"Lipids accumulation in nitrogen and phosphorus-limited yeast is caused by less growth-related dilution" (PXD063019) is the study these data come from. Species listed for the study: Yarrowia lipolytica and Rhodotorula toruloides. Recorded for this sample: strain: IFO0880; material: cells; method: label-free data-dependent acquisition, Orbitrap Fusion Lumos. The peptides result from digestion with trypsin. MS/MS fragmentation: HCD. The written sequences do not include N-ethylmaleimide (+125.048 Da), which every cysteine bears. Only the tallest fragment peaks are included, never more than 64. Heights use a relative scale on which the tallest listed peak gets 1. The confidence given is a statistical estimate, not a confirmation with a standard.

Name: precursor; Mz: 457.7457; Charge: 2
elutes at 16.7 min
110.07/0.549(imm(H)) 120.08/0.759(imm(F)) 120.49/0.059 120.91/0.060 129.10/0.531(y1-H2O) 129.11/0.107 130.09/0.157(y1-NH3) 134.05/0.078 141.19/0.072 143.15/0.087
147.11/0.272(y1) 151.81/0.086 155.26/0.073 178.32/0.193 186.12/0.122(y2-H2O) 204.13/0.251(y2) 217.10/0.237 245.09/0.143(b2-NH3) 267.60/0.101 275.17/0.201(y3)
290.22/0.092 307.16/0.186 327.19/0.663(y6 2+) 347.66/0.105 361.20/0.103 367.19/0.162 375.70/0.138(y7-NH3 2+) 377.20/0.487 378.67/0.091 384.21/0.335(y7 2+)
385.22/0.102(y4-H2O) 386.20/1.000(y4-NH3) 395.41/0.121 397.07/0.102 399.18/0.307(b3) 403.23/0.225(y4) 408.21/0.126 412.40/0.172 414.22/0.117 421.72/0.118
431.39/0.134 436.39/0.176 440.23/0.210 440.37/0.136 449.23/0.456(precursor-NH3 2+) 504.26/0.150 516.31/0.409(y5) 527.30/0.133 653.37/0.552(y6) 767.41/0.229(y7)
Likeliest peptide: FNHLQAGK
Confidence in the match: 0.99
Modified residues: none | Theoretical neutral mass: 913.4770 Da | Precursor mass error: -0.2 ppm | Explained intensity: 65% | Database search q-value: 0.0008 | Precursor neutral mass: 913.477 Da